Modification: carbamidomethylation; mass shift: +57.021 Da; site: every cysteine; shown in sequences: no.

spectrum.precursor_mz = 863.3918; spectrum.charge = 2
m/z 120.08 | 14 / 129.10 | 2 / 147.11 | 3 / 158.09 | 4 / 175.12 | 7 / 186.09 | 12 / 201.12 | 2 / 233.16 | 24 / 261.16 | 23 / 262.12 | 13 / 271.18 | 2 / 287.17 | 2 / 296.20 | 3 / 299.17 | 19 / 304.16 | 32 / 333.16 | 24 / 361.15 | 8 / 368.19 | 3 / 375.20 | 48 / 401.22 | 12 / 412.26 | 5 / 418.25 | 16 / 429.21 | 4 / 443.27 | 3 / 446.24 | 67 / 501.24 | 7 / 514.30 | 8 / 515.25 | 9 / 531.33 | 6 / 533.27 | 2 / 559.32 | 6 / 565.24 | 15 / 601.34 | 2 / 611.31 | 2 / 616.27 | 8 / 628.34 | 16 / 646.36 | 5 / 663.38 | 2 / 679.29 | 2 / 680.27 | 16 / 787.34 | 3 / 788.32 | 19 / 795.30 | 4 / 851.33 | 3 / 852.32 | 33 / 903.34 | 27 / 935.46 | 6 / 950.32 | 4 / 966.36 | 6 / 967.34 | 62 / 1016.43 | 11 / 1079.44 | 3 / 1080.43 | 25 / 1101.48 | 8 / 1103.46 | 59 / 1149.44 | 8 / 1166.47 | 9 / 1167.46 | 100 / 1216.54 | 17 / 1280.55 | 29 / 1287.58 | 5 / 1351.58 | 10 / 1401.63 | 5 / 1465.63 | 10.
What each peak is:
y10 1167.46
b4 446.24
y8 967.34
y10-CH4SO 1103.46
b3 375.20
y7 852.32
y2 304.16
y11 1280.55
y8-CH4SO 903.34
y9 1080.43
a2 233.16
int FNA 333.16
b2 261.16
int NAI 299.17
y7-CH4SO 788.32
y11-CH4SO 1216.54
y5 680.27
b6-H2O 628.34
a4 418.25
y4 565.24
Imm-F 120.08
int FN 262.12
int NA 186.09
y9-CH4SO 1016.43
y12 1351.58
y13 1465.63
y10-H2O 1149.44
y5-CH4SO 616.27
y4-CH4SO 501.24
y1 175.12
a5 531.33
b5 559.32
y13-CH4SO 1401.63
b6 646.36
y12-CH4SO 1287.58
y1-NH3 158.09
b4-NH3 429.21
y6 795.30
y8-NH3 950.32
int IS 201.12
Ranking:
  IFNAISLN[Deamidated]GDN[Deamidated]M[Oxidation]NER (80%)
  IFNAISLN[Deamidated]GDNM[Oxidation]N[Deamidated]ER (15%)
The peaks do not settle the modification site.
Organism: Flavobacterium johnsoniae
Measured neutral mass: 1724.769 Da

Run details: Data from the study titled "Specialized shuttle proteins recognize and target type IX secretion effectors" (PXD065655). Sample: Flavobacterium johnsoniae. Sample details: strain: CJ1827 (streptomycin-resistant derivative of ATCC 17061); material: cell lysate; medium: Casitone Yeast Extract (CYE); extract: anti-GFP co-immunoprecipitation after DSSO cross-linking. Enzymatic digestion was performed using trypsin. Mass spectrometer: Q Exactive Plus. Where isotope peaks gave a fragment's charge, it was converted to its singly charged m/z.